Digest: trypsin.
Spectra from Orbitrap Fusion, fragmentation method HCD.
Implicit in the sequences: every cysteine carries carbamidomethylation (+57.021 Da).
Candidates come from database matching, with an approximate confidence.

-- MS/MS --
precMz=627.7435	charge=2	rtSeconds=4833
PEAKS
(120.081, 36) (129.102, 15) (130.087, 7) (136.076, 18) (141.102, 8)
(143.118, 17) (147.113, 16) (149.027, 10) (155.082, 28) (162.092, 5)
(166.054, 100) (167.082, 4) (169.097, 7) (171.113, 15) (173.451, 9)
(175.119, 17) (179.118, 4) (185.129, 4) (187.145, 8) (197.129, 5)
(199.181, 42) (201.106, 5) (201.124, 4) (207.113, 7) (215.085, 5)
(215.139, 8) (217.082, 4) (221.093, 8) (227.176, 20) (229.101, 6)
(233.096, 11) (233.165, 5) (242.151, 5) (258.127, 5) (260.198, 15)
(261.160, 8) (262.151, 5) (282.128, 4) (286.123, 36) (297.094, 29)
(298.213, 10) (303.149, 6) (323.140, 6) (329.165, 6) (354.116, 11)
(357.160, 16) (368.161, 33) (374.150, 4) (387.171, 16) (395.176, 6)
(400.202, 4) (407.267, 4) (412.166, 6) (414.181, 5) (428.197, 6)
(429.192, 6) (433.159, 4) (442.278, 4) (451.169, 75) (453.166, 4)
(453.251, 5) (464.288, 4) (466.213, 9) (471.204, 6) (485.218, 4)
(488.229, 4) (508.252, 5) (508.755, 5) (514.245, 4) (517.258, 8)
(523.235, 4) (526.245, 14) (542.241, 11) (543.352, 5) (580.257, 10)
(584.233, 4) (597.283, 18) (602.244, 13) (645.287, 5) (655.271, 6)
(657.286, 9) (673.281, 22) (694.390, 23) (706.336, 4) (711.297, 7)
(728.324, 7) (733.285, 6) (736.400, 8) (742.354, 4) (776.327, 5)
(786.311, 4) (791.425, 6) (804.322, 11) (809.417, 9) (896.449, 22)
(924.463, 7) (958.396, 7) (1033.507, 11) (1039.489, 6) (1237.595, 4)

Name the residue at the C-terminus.
Methionine, written M.

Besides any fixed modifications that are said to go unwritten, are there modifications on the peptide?
Yes, it bears oxidation on M13.

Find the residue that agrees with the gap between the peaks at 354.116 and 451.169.
Here the gap is 97.053, a match for proline (P) with its residue mass of 97.053.

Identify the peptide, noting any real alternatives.
- APMGAGGMMPGMM(ox) - confident, 99%

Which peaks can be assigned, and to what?
y(1)+	166.054
y(2)+	297.094
y(3)+	354.116
y(4)+	451.169
b(2)+	169.097
b(4)+	357.160
b(5)+	428.197
b(6)+	485.218
b(7)+	542.241
b(8)+	673.281
b(9)+	804.322
b(11)+	958.396
y(2)-CH4SO+	233.096
y(4)-CH4SO+	387.171
y(4)-H2O+	433.159
b(3)-H2O+	282.128
b(8)-H2O+	655.271
b(9)-H2O+	786.311
a(2)+	141.102
a(4)+	329.165
a(5)+	400.202
a(7)+	514.245
a(8)+	645.287
a(9)+	776.327
int. PMG	286.123
int. PMGAG	414.181
int. PMGAGG	471.204